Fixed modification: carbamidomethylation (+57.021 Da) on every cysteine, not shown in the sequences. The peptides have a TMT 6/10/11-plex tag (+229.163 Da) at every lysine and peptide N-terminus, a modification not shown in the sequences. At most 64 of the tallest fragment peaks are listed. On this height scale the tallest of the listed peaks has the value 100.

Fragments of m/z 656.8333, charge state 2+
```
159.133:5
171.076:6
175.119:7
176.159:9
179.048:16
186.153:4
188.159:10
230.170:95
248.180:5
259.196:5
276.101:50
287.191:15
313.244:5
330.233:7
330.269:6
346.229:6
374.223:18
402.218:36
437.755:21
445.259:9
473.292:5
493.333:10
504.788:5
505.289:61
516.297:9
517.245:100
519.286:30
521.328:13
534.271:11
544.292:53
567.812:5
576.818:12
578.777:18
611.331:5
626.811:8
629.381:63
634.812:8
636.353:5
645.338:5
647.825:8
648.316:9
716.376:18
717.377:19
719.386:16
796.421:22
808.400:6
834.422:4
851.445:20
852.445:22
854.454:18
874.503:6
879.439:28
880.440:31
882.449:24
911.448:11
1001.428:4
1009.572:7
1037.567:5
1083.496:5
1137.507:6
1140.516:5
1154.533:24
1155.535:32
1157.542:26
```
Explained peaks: 179.048 (y(1) +C); 276.101 (y(2) +P); 796.421 (y(4) +KY); 911.448 (y(5) +D); 287.191 (b(1) +G); 402.218 (b(2) +D); 517.245 (b(3) +D); 874.503 (b(4) +K); 437.755 (b(4)^2+); 1037.567 (b(5) +Y); 519.286 (b(5)^2+); 567.812 (b(6)^2+ +P); 259.196 (a(1)); 374.223 (a(2)); 1009.572 (a(5)); 647.825 (precursor-18^2+); 648.316 (precursor-17^2+); 636.353 (int DKY); 230.170 (tag ion)
Interpretation: GDDKYPC
Posterior probability: 95%
Runners-up: none
PTMs: only the fixed ones
Formula: C51[13C]8H91N11[15N]2O18S
Precursor mass error: -1.1 ppm
Explained intensity: 41%
Precursor neutral mass: 1311.652 Da
Specificity: one end was not made by the enzyme
Residues whose order the peaks leave open: none

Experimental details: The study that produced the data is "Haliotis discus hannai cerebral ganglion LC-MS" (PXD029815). Sample source (organism): Haliotis discus hannai. The study asks why abalone movement behaviour differs between day and night. Cerebral ganglia of Haliotis discus hannai were collected at midnight (group D) and noon (group L) and compared by TMT quantitative proteomics; the labelled peptide mix was fractionated into 10 fractions, each run once. Recorded for this sample: run type: fraction series; material: cerebral ganglion; time of day: 00:00 (group D) and 12:00 (group L) mixed in TMT set. Proteolysis: trypsin. The mass spectrometer used was LTQ FT, with HCD as the fragmentation method.